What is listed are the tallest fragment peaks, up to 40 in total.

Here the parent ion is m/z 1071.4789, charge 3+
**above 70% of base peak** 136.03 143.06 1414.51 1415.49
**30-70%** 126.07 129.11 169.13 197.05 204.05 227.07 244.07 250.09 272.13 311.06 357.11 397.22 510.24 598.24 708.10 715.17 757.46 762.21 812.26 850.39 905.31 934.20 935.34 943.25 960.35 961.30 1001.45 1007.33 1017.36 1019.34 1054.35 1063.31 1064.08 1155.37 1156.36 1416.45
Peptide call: (+57.02)-LTC(+57.02)TDNGDGTC(+57.02)AVNYVPVEEGDYDIHIK
Confidence in the match: unlikely, 15%
Also possible: LTC(+57.02)TDNGD(+57.02)GTC(+57.02)AVNYVPVEEGDYDIHIK - unlikely, 5%; LTC(+57.02)TD(+57.02)NGDGTC(+57.02)AVNYVPVEEGDYDIHIK - unlikely, 5%
The doubt is over which residue is modified.
Identified fragments, taking the likeliest candidate: 136.03 = imm Y; 143.06 = a1; 244.07 = a2; 272.13 = b2; 397.22 = y3; 510.24 = y4; 757.46 = y13^2+; 762.21 = b6; 850.39 = b15^2+; 934.20 = b8; 960.35 = y8; 961.30 = y8 iso1; 1155.37 = b21^2+; 1414.51 = y12

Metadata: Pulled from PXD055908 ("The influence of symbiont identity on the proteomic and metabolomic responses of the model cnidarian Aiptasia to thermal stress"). Material from Exaiptasia diaphana was analysed. The study asks how the identity of the dinoflagellate symbiont (native Breviolum minutum versus non-native Symbiodinium microadriaticum or Durusdinium trenchii) shapes the host proteome and metabolome response of the anemone Aiptasia to heat stress. Inoculated anemones were kept at control temperature or ramped to 32 °C, with 5 replicate jars per symbiont and temperature, and the host fraction was analysed. Experimental condition: material: host tissue fraction (symbionts removed). Cleaved with trypsin. Instrument: Orbitrap Fusion Lumos; fragmentation: HCD. Fragments were measured at unit resolution, so match them within 0.5 m/z.